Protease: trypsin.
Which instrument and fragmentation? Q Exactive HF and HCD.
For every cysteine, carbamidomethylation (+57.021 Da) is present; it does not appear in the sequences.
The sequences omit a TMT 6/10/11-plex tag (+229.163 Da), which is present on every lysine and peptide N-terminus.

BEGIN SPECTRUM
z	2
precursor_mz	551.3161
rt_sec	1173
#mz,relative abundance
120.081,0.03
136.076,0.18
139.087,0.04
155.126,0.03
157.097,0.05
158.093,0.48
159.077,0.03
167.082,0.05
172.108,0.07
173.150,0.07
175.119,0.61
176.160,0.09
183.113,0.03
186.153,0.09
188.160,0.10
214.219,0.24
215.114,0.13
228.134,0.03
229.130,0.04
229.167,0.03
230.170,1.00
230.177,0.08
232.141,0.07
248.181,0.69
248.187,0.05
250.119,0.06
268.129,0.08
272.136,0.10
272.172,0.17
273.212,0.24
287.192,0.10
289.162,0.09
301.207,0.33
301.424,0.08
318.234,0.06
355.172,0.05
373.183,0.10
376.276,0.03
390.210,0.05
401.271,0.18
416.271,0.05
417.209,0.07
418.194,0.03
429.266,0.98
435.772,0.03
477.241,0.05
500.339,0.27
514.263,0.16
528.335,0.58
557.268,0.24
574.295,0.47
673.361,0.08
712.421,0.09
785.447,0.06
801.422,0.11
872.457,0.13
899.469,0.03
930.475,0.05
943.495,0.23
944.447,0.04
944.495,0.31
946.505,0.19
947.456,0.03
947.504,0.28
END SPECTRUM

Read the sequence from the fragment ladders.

Precursor (2+) at m/z 551.3161: neutral mass 1100.618 Da.

y ladder, starting at 19.018 for water plus a proton, read from the C-terminus:
y1 175.119: +156.101 = R
y2 232.141: +57.022 = G
y3 289.162: +57.021 = G
y4 390.210: +101.048 = T
y5 477.241: +87.031 = S
y6 574.295: +97.054 = P
y7 673.361: +99.066 = V
y8 801.422: +128.061 = Q
Intact peptide (MH+) less the final y ion: 300.20 = A with the terminal +229.16

b ions read from the N-terminal end; the starting point is a proton (1.007):
b1 301.207: +300.200 = A with the terminal +229.16
b2 429.266: +128.059 = Q
b3 528.335: +99.069 = V
b5 712.421: +184.086 = perhaps P + S (order unknown)

The match is AQVPSTGGR (calculated mass 1100.614 Da).

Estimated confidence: 0.99
Peaks accounted for: 175.119 y1; 232.141 y2; 289.162 y3; 390.210 y4; 477.241 y5; 574.295 y6; 673.361 y7; 801.422 y8; 301.207 b1; 429.266 b2; 528.335 b3; 712.421 b5; 158.093 y1-NH3; 215.114 y2-NH3; 272.136 y3-NH3; 373.183 y4-NH3; 557.268 y6-NH3; 273.212 a1; 401.271 a2; 500.339 a3; 159.077 int(TG); 228.134 int(QV); 230.170 whole tag